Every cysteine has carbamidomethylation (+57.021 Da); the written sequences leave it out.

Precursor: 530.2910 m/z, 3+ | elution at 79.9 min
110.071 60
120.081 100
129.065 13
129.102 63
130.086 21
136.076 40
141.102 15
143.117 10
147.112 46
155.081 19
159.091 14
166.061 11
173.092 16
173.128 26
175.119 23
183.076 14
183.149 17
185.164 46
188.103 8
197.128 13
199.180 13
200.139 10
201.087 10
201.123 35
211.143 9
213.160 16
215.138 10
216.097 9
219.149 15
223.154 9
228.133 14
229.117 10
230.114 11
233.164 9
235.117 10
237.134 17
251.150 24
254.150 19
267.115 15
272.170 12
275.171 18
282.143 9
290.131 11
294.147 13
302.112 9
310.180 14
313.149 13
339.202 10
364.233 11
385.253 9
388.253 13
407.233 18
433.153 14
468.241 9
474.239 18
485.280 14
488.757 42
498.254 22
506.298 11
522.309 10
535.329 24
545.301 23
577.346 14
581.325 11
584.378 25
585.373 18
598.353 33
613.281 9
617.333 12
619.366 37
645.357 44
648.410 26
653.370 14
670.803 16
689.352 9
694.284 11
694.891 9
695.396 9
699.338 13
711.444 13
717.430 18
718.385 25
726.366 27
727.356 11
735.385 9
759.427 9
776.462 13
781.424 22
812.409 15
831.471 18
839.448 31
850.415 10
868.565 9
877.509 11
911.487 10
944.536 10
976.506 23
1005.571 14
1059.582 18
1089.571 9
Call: EAVSLLHLLDTSYK
Estimated probability: 0.99
PTMs: none
Theoretical neutral mass: 1587.8508 Da
Precursor mass error: +0.2 ppm
Backbone bonds with an ion: 9 of 13
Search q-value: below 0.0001
Observed mass: 1587.851 Da
Stretches of unproven order: E1-A2, S4-L5, T11-Y13
Peak annotations: 147.112 (y1), 498.254 (y4), 613.281 (y5), 726.366 (y6), 839.448 (y7), 976.506 (y8), 488.757 (y8^2), 545.301 (y9^2), 645.357 (y11^2), 694.891 (y12^2), 201.087 (b2), 129.102 (y1-H2O), 130.086 (y1-NH3), 183.076 (b2-H2O), 282.143 (b3-H2O), 173.092 (a2), 364.233 (int LLH), 110.071 (immonium H), 136.076 (immonium Y), 695.396 (y12^2 isotope)
Probable co-eluting peptide: LVMWDILTGQEKR, charge 3, m/z 530.29; its peaks: 175.119 (y1), 213.160 (b2), 617.333 (y5), 718.385 (y6), 831.471 (y7), 1059.582 (y9)

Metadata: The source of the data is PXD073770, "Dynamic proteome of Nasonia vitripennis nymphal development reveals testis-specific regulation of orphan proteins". Species: Nasonia vitripennis. The digestion used trypsin. MS/MS acquired on Q Exactive HF.